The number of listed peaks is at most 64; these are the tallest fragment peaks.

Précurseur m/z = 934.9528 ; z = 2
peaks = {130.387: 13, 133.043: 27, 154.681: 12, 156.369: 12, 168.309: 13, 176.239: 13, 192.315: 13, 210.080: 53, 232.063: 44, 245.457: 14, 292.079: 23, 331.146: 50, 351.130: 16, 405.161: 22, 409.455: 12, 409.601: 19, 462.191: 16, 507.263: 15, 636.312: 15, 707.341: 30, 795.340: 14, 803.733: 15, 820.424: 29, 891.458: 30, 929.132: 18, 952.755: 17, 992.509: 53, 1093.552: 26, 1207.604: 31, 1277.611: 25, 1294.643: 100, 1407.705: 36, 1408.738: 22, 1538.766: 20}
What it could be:
* AVC(cam)MLSNTTAIAEAW(kyn)AR (confidence 85%)
* anything else (confidence 15%)
Molecular formula: C78H129N23O26S2
Calculated mass: 1867.8921 Da
Explained intensity: 63%
Cleavages seen: 11 of 16
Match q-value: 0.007
Peak identities: 1294.64 (y12), 992.51 (y9), 331.15 (b3), 1407.71 (y13), 1207.60 (y11), 891.46 (y8), 707.34 (y6), 820.42 (y7), 133.04 (imm. C(cam)), 1093.55 (y10), 1277.61 (y12-NH3), 292.08 (int C(cam)M), 405.16 (int C(cam)ML), 1538.77 (y14), 462.19 (b4), 636.31 (y5), 507.26 (y4)

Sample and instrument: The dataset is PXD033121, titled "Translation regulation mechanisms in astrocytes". Source organism: Mus musculus. Astrocyte polyribosome-associated proteins were identified by translating ribosome affinity purification (anti-GFP pull-down) from brains of BacTRAP mice expressing eGFP-tagged ribosomal protein L10a in astrocytes (Aldh1l1 promoter). Wild-type mouse brains processed the same way serve as negative controls; five biological replicates per genotype. Proteins were cut into peptides with trypsin. The measurements used Q Exactive HF as the mass spectrometer and HCD for fragmentation.